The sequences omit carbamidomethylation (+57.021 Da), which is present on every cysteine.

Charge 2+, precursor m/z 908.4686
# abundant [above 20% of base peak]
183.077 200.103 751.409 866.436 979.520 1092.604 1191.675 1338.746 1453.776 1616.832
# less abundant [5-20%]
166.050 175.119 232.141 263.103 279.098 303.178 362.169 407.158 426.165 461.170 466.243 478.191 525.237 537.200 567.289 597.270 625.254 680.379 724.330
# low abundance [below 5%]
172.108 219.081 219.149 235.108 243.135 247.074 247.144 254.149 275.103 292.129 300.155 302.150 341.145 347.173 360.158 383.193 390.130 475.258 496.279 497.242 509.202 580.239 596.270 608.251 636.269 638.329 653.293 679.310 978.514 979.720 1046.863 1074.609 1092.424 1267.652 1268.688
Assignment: AQYDFVILDALTYAGR (99%)
Mods: none; Monoisotopic mass: 1814.9203 Da; Mass error: +1.3 ppm; Intensity explained: 87%; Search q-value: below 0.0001; From protein: dTDP-glucose 4,6-dehydratase (B9G79_09740, A0A1Z3N8N3); Protein's organism: Bdellovibrio bacteriovorus; Order taken from the database: A1-Q2
Fragment assignments: 1092.604 y10; 979.520 y9; 866.436 y8; 200.103 b2; 751.409 y7; 1191.675 y11; 1338.746 y12; 1453.776 y13; 1616.832 y14; 183.077 b2-NH3; 426.165 internal YDF; 567.289 y5; 478.191 b4; 466.243 y4; 279.098 internal YD; 362.169 internal DFV; 680.379 y6; 724.330 b6; 525.237 internal YDFV; 303.178 y3; 407.158 internal QYD; 232.141 y2; 175.119 y1; 263.103 internal DF; 461.170 b4-NH3; 247.144 internal FV; 292.129 internal QY; 219.149 internal FV-CO; 172.108 a2; 235.108 internal YA; 475.258 internal DFVI; 300.155 internal LDA

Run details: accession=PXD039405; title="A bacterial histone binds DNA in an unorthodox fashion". Recorded for this sample: organism: Bdellovibrio bacteriovorus; material: cells; extract: whole cell extract; method: Q Exactive, HCD, 120 min gradient. The peptides result from digestion with trypsin. Precursor fragmentation: HCD.